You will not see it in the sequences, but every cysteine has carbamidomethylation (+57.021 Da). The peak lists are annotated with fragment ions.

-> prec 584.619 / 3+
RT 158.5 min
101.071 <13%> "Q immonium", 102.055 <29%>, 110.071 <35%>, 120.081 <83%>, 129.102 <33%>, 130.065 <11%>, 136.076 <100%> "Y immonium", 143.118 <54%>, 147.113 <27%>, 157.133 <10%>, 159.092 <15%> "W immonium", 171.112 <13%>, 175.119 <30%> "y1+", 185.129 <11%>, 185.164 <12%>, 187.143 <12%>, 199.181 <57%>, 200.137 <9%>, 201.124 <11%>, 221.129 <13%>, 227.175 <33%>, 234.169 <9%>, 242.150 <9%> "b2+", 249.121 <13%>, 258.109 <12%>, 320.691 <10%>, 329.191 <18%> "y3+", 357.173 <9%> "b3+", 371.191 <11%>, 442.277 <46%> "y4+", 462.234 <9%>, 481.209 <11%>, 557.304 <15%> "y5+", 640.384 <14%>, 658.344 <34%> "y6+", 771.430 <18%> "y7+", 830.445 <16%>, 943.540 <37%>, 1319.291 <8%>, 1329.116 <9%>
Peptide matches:
* IQDMSGWYLTDLPGR, 0.99
PTMs: none | Chemical formula: C78H118N20O24S | Calculated monoisotopic mass: 1750.8349 Da | Intensity explained: 34% | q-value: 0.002 | Measured neutral mass: 1750.835 Da

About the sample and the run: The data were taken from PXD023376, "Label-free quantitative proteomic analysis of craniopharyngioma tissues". Source organism: Homo sapiens. Conditions of this sample: material: tumor tissue; clinical group: papillary craniopharyngioma. The enzyme used for digestion was trypsin. These are HCD spectra acquired on Q Exactive Plus.